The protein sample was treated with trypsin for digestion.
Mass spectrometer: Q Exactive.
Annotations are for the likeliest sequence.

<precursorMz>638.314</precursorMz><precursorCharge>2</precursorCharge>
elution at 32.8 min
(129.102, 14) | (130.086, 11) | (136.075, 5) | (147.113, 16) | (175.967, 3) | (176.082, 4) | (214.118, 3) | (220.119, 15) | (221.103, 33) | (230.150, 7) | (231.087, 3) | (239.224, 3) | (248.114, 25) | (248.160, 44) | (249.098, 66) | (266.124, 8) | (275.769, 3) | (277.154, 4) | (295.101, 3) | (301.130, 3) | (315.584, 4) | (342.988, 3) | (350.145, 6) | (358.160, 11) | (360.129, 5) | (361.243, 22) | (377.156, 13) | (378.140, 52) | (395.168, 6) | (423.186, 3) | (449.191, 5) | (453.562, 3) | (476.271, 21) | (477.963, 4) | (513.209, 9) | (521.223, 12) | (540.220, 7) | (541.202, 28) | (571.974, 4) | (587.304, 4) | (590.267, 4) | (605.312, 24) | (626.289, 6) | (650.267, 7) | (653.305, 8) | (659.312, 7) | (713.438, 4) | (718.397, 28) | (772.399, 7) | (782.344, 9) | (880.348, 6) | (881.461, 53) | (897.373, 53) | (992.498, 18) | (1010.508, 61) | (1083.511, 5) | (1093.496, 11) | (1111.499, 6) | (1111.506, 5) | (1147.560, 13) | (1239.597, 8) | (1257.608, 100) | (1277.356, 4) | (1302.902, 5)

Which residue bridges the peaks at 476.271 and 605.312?
They sit 129.041 apart, and that matches glutamate (E) (residue mass 129.043).

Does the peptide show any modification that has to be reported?
No modifications to list.

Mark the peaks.
147.11: y1 +K | 248.16: y2 +T | 361.24: y3 +I | 476.27: y4 +D | 605.31: y5 +E | 718.40: y6 +L | 881.46: y7 +Y | 1010.51: y8 +E | 1147.56: y9 +H | 266.12: b2 +QH | 395.17: b3 +E | 129.10: y1-18 | 130.09: y1-17 | 230.15: y2-18 | 587.30: y5-18 | 992.50: y8-18 | 248.11: b2-18 | 249.10: b2-17 | 377.16: b3-18 | 378.14: b3-17 | 540.22: b4-18 | 541.20: b4-17 | 653.31: b5-18 | 782.34: b6-18 | 897.37: b7-18 | 449.19: b7-18^2 | 1111.51: b9-18 | 277.15: int. YL | 358.16: int. LED | 521.22: int. YLED | 136.08: imm(Y)

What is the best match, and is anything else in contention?
QHEYLEDITK
Assignment confidence: very high, 99%
Lower-ranked matches: -

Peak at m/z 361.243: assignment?
m/z 361.243 = y3; the last 3 residues (ITK), charge 1+.

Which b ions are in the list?
b2 and b3.

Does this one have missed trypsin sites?
Zero.